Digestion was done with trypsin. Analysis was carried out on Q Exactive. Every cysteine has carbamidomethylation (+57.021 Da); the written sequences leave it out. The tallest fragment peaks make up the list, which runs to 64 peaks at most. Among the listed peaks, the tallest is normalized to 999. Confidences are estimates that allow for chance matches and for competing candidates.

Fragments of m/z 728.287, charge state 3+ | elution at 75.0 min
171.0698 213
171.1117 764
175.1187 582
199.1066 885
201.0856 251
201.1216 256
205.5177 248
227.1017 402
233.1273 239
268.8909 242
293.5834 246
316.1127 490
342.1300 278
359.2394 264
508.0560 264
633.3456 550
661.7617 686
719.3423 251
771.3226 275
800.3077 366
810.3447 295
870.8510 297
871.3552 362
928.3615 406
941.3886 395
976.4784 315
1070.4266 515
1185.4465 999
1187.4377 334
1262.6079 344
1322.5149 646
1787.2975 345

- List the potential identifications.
    TPEDAEAFHDEMCCMLAR - 99%

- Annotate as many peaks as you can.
  175.1187 y1; 359.2394 y3; 810.3447 y6; 941.3886 y7; 1070.4266 y8; 1185.4465 y9; 1322.5149 y10; 661.7617 y10^2+; 870.8510 y14^2+; 928.3615 y15^2+; 199.1066 b2; 171.1117 a2; 201.0856 int. AE; 227.1017 int. PE; 316.1127 int. EDA; 342.1300 int. PED; 871.3552 y14^2+ 13C